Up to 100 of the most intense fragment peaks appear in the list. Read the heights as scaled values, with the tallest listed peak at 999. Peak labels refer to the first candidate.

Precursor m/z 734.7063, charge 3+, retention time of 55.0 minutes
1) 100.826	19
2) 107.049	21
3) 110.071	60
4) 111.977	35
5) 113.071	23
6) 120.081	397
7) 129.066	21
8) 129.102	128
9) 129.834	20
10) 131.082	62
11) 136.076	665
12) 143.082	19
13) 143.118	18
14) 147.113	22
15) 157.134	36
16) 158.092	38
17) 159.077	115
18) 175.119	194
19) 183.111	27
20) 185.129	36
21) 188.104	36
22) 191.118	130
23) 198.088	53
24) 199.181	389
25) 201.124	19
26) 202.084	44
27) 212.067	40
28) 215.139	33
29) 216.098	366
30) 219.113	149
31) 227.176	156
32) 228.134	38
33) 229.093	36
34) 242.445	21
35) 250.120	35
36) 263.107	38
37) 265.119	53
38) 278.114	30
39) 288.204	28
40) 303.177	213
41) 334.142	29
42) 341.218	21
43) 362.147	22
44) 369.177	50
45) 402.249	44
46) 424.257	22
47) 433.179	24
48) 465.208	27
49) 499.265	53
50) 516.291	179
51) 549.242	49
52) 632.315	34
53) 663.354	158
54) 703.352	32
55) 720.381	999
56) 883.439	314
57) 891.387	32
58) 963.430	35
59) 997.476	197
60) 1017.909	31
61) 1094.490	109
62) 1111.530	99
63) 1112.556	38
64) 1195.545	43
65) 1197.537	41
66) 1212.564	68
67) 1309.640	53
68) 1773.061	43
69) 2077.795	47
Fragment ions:
| m/z | ion |
|---|---|
| 175.119 | y1+ |
| 288.204 | y2+ |
| 402.249 | y3+ |
| 516.291 | y4+ |
| 663.354 | y5+ |
| 720.381 | y6+ |
| 883.439 | y7+ |
| 997.476 | y8+ |
| 1111.530 | y9+ |
| 1212.564 | y10+ |
| 227.176 | b2+ |
| 341.218 | b3+ |
| 158.092 | y1-NH3+ |
| 499.265 | y4-NH3+ |
| 703.352 | y6-NH3+ |
| 1094.490 | y9-NH3+ |
| 1195.545 | y10-NH3+ |
| 424.257 | b4-H2O+ |
| 199.181 | a2+ |
| 131.082 | int(SA-CO) |
| 157.134 | int(AL-CO) |
| 159.077 | int(SA) |
| 185.129 | int(AL) |
| 188.104 | int(NT-CO) |
| 198.088 | int(NT-H2O) |
| 202.084 | int(NS) |
| 215.139 | int(LT) |
| 216.098 | int(NT) |
| 228.134 | int(LN) |
| 229.093 | int(NN) |
| 250.120 | int(YN-CO) |
| 265.119 | int(TY) |
| 278.114 | int(YN) |
| 120.081 | imm. F |
| 136.076 | imm. Y |
Likeliest peptide: LLNTYNSALTNNYGFNNLR (confidence 99%)
Modified residues: none; Molecular formula: C97H148N28O31; Calculated mass: 2201.0865 Da; Precursor mass error: +4.8 ppm; Matched intensity: 77%; Bonds covered: 12 of 18; Protein: Membrane protein insertase YidC (yidC, S6A9A8); Observed mass: 2201.097 Da; Residues whose order the peaks leave open: T4-L9

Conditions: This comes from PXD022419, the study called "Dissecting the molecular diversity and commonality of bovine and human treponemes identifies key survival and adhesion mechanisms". Sample details: organism: Treponema pedis; material: cell pellet. Proteolytic enzyme: trypsin. Data were collected on Q Exactive.